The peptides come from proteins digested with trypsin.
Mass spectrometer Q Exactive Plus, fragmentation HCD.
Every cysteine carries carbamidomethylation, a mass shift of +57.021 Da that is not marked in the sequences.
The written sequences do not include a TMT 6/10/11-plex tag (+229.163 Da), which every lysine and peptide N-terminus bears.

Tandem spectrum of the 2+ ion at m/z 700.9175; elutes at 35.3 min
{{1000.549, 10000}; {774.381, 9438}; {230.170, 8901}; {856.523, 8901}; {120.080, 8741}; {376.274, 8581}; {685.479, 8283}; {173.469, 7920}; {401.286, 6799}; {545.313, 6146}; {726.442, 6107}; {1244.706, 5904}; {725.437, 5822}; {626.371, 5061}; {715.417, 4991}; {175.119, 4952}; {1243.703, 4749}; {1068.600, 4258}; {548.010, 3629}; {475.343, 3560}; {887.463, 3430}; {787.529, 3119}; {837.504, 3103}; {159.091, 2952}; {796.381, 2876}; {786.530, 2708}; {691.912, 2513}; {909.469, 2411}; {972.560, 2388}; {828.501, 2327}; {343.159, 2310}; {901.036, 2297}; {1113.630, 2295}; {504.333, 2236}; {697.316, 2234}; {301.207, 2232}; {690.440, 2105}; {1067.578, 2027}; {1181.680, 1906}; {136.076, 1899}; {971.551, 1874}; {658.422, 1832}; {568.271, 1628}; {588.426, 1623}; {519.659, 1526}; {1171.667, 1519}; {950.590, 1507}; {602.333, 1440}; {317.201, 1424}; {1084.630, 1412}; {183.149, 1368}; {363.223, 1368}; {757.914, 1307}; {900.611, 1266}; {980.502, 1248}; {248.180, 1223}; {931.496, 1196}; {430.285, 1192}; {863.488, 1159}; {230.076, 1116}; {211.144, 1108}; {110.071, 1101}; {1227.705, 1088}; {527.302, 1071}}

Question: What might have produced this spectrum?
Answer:
  SLN(+0.98)GLIGDLLR (prob. 99%)

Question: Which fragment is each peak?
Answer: 1000.549 b8, 230.170 tag ion, 856.523 y8, 401.286 y3, 545.313 b3, 715.417 b5, 175.119 y1, 691.912 parent-18^2+, 972.560 a8, 828.501 b6, 1113.630 b9, 971.551 y9, 602.333 b4, 317.201 b1, 1084.630 y10, 430.285 b2, 527.302 b3-18

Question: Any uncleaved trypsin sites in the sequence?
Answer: No, none.